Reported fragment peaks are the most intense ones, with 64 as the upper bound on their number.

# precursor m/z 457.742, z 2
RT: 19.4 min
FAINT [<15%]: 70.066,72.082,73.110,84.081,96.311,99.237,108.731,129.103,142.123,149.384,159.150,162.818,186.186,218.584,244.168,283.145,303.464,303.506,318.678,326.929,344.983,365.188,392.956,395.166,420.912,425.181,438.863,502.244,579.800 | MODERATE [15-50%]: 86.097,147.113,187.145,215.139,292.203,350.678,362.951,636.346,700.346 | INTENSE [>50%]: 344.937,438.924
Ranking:
#1 ITPTHAM[+15.9949]K | 0.98
Chemical formula: C39H67N11O12S | Explained intensity: 36% | Bonds covered: 4 of 7 | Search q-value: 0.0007 | Stretches of unproven order: I1-T2, P3-T4, A6-M7
Peak labels: 70.066 [immonium P], 84.081 [immonium K-NH3], 86.097 [immonium L/I], 129.103 [y1-H2O], 147.113 [y1], 187.145 [a2], 215.139 [b2], 318.678 [y6-CH4SO^2+], 350.678 [y6^2+], 365.188 [y3], 502.244 [y4], 636.346 [y6-CH4SO], 700.346 [y6]

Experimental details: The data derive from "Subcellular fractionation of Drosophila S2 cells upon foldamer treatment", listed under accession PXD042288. organism=Drosophila melanogaster. Sample details: material: cultured cells; medium: Schneider's Drosophila medium; time: 48 h. The proteins underwent trypsin digestion. The peptide ions were fragmented by HCD; the mass spectrometer was Q Exactive HF.